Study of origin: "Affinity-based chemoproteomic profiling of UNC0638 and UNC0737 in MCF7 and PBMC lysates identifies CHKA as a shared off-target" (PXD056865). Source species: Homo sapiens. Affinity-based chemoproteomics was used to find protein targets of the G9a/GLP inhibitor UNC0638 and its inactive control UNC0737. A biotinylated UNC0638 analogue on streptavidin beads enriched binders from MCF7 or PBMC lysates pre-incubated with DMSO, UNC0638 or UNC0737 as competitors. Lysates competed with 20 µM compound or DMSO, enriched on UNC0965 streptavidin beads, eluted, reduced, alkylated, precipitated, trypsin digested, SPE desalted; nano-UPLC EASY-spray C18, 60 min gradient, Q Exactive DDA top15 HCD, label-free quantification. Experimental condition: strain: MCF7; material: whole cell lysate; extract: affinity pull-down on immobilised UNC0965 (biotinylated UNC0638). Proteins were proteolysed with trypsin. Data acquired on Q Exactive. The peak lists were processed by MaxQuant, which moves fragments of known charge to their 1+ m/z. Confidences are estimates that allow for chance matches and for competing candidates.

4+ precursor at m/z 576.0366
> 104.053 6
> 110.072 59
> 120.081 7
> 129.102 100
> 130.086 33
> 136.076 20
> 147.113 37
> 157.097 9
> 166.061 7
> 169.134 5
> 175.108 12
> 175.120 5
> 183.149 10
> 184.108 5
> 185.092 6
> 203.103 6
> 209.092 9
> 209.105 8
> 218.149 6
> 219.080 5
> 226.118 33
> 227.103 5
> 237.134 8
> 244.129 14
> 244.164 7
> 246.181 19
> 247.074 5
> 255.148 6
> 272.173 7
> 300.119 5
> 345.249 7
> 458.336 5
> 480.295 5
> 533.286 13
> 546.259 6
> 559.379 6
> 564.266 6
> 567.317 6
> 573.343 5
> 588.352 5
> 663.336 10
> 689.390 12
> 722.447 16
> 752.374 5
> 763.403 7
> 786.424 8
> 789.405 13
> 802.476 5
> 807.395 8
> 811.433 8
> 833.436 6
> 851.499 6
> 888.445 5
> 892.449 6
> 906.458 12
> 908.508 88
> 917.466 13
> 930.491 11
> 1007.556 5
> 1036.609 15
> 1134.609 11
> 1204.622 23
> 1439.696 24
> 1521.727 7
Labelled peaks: y(1) 147.113; y(7) 833.436; y(8) 930.491; b(2) 209.105; y(1)-18 129.102; y(1)-17 130.086; y(2)-18 244.129; immonium M 104.053; immonium H 110.072
Candidates, best first:
1) AHNLNVHMSMVHPLTQTQDK, 60%
Neutral mass: 2300.117 Da